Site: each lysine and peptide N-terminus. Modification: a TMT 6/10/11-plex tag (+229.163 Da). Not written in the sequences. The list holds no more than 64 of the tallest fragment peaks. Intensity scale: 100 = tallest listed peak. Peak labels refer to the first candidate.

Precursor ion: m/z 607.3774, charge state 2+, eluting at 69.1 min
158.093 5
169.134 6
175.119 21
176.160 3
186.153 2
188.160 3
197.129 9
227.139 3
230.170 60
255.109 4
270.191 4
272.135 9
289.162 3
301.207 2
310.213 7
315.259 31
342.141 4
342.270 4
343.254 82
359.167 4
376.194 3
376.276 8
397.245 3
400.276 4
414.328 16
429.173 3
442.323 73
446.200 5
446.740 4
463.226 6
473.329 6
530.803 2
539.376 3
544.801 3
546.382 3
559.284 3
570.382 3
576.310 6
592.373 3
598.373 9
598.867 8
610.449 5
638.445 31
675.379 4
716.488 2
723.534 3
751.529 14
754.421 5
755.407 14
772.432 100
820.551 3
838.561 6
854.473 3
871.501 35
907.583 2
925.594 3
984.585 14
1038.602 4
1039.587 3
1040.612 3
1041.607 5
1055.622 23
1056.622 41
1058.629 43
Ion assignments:
158.09	y1-NH3
169.13	internal-VP-CO
175.12	y1
197.13	internal-VP
230.17	whole tag
272.14	y2-NH3
289.16	y2
310.21	internal-PVL
315.26	a1
343.25	b1
359.17	y3-NH3
376.19	y3
397.25	internal-PVLS
414.33	a2
442.32	b2
446.20	y4-NH3
463.23	y4
539.38	b3
559.28	y5-NH3
576.31	y5
598.37	precursor-H2O^2
598.87	precursor-NH3^2
610.45	a4
638.45	b4
675.38	y6
723.53	a5
751.53	b5
754.42	y7-H2O
755.41	y7-NH3
772.43	y7
820.55	b6-H2O
838.56	b6
854.47	y8-NH3
871.50	y8
907.58	b7-H2O
925.59	b7
Possible identities:
#1 LVPVLSSNR (99%)
PTMs: only the fixed ones; Elemental formula: C51[13C]4H97N14[15N]O15; Precursor error: +0.8 ppm; Share of listed intensity explained: 74%; Bond coverage: 8 of 8; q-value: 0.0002; Source protein: NAD(+) hydrolase sarm1 (Sarm, Q6IDD9); Protein's organism: Drosophila melanogaster; Order taken from the database: none

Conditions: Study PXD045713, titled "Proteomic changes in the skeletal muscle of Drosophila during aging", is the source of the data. The analysed material came from Drosophila melanogaster. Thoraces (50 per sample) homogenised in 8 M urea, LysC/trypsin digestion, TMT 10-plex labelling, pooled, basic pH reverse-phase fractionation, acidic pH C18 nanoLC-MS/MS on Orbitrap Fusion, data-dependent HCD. Recorded for this sample: run type: fraction series; strain: w1118; material: thorax (skeletal muscle), male; mixed conditions: age 1 week and 8 weeks; fraction: 12. Digest: trypsin. Instrument = Orbitrap Fusion; fragmentation = HCD.